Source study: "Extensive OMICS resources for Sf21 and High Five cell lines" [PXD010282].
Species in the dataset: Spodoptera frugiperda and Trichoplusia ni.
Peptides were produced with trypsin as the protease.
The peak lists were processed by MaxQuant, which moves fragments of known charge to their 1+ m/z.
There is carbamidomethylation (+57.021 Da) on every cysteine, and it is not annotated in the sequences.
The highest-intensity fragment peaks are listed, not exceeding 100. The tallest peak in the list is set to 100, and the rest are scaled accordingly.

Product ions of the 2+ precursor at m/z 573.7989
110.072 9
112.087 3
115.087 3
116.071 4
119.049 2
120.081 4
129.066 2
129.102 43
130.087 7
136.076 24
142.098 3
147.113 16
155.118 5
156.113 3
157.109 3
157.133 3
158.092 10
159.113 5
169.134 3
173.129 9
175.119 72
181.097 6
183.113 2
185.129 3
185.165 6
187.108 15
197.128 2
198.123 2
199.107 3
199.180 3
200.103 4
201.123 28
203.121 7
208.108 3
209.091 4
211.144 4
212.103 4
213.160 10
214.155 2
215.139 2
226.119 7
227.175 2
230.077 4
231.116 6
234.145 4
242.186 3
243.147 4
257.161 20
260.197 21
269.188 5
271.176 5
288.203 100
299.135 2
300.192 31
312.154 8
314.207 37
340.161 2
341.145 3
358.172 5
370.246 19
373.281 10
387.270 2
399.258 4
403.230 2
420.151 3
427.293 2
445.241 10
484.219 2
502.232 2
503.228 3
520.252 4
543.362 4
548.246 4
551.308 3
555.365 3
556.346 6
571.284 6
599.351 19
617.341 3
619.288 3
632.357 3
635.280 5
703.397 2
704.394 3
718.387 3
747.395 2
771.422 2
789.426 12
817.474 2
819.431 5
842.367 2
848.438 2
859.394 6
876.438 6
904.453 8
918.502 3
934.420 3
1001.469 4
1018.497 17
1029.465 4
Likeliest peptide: KNDW[+3.9949]PVDIR
ID confidence: probable
Close rivals: none
Mods: oxidation to kynurenine on W4 | Chemical formula: C50H79N15O16 | Precursor error: +0.3 ppm | Intensity explained: 37% | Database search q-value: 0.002
Annotation:
175.119,y1+
288.203,y2+
403.230,y3+
599.351,y5+
789.426,y6+
904.453,y7+
1018.497,y8+
243.147,b2+
358.172,b3+
548.246,b4+
859.394,b7+
157.109,y1-H2O+
158.092,y1-NH3+
271.176,y2-NH3+
771.422,y6-H2O+
1001.469,y8-NH3+
226.119,b2-NH3+
340.161,b3-H2O+
341.145,b3-NH3+
842.367,b7-NH3+
520.252,a4+
312.154,int PVD
420.151,int NDW[+3.9949]
502.232,int DW[+3.9949]PV
112.087,imm. R-NH3